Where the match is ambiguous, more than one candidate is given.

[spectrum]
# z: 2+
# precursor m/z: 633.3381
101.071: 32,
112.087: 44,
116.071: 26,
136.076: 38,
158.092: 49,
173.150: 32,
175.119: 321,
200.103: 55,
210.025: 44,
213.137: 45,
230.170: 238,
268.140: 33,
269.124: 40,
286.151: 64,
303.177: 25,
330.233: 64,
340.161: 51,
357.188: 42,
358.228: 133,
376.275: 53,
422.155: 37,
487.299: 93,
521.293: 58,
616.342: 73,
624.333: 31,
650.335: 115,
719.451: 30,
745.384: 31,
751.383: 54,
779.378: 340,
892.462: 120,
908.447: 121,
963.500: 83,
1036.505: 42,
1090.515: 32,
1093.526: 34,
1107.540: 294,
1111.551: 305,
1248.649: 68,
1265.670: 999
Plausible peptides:
  [+229.1629]-QYEEIAQR (99%)
Modified residues: a TMT 6/10/11-plex tag on the N-terminus; Chemical formula: C52[13C]4H89N14[15N]O18; Precursor error: +0.2 ppm; Share of listed intensity explained: 74%; Bond coverage: 7 of 7; Precursor neutral mass: 1264.662 Da; Termini: one end was not made by the enzyme; Order not shown by the fragments: none
Interpreted peaks:
ion	m/z
imm Q	101.071
imm R-NH3	112.087
imm Y	136.076
y1-NH3	158.092
y1	175.119
int(AQ)	200.103
tag ion	230.170
y2-NH3	286.151
y2	303.177
a1	330.233
y3-NH3	357.188
b1	358.228
int(YEE)	422.155
y4	487.299
b2	521.293
y5	616.342
p-H2O 2+	624.333
b3	650.335
y6	745.384
a4	751.383
b4	779.378
b5	892.462
y7	908.447
b6	963.500
p	1265.670

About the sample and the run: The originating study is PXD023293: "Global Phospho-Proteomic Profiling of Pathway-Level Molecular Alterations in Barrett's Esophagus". organism=Homo sapiens. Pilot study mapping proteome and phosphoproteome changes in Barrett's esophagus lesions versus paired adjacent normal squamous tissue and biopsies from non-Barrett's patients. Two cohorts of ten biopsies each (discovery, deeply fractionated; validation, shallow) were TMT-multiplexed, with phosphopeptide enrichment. The sample: material: esophageal biopsy; multiplexed: Barrett's esophagus, paired adjacent normal and non-Barrett's control biopsies. Digestion was done with trypsin. Note that the instrument was Q Exactive HF-X. Charge deconvolution was applied to those fragments whose charge was readable.